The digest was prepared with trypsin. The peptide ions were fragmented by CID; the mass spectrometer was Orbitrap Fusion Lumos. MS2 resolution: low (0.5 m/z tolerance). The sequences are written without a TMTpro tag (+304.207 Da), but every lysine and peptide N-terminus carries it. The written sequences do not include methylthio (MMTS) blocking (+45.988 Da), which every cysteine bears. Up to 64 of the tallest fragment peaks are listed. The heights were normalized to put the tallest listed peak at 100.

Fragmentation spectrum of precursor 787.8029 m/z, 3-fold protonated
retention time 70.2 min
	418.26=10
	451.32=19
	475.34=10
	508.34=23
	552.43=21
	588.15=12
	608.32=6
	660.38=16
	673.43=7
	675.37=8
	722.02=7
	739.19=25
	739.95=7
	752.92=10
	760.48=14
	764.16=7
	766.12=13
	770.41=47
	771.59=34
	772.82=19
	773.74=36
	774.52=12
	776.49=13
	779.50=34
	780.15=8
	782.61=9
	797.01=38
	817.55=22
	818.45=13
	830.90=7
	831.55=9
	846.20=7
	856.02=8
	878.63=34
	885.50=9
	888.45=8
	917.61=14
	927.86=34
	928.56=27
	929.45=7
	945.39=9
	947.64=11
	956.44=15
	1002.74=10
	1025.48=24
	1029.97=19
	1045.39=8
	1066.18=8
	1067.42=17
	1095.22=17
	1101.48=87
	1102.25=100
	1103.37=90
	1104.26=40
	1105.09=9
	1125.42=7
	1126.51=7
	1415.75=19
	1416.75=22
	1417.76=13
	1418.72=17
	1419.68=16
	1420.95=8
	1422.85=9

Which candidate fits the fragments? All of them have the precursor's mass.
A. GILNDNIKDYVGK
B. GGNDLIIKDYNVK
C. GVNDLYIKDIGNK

A, sequence GILNDNIKDYVGK. b and y ions matched in the spectrum: 12 for A, 3 for B and 3 for C.

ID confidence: confident
Peak annotations: 451.32 = y(1); 475.34 = b(2); 508.34 = y(2); 739.19 = b(8)++; 764.16 = y(8)-H2O++; 770.41 = y(4); 817.55 = b(5); 818.45 = b(5) 13C; 830.90 = y(9)++; 885.50 = y(5); 927.86 = b(11)++; 956.44 = b(12)++